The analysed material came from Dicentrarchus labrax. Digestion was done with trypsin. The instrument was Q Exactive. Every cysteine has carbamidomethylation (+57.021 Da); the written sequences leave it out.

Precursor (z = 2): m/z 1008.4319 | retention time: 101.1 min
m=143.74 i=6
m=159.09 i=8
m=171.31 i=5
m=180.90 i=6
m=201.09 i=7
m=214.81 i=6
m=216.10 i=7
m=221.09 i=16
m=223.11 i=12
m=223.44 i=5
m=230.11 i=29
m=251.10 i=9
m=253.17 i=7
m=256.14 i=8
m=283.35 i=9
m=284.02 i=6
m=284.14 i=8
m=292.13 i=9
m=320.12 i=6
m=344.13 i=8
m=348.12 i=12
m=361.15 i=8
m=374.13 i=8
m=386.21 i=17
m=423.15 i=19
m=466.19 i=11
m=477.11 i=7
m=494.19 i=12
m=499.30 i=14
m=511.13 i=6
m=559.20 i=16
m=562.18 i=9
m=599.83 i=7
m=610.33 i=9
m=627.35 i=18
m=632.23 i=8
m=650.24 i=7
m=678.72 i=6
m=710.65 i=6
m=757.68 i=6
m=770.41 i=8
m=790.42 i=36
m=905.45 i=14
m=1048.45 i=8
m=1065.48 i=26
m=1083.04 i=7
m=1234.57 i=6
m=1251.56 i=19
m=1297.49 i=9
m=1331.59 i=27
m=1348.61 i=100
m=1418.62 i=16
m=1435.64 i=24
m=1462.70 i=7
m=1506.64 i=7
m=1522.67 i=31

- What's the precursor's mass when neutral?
  Applying (m/z − 1.00728) × 2 yields 2014.849 Da.

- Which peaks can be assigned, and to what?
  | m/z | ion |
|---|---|
| 159.09 | immonium W |
| 216.10 | GAS internal |
| 221.09 | YG internal |
| 223.11 | SY-CO internal |
| 230.11 | y2 |
| 251.10 | SY internal |
| 256.14 | PW-CO internal |
| 284.14 | PW internal |
| 292.13 | YQ internal |
| 348.12 | b3-H2O |
| 386.21 | y3 |
| 423.15 | b4 |
| 466.19 | a5 |
| 494.19 | b5 |
| 499.30 | y4 |
| 559.20 | PWCD internal |
| 610.33 | y5-NH3 |
| 627.35 | y5 |
| 650.24 | b7-H2O |
| 790.42 | y6 |
| 905.45 | y7 |
| 1048.45 | y8-NH3 |
| 1065.48 | y8 |
| 1251.56 | y9 |
| 1331.59 | y10-NH3 |
| 1348.61 | y10 |
| 1418.62 | y11-NH3 |
| 1435.64 | y11 |
| 1522.67 | y12 |

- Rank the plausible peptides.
  DSYGASSPWCDYQLRPN (prob. 0.99)

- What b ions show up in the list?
  b4 and b5.

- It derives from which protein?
  Glycogen debranching enzyme (agla, A0A8C4DB78), residues 1370 to 1386.

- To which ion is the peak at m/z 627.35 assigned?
  Assignment for m/z 627.35: y5, i.e. the last 5 residues (QLRPN), charge 1+.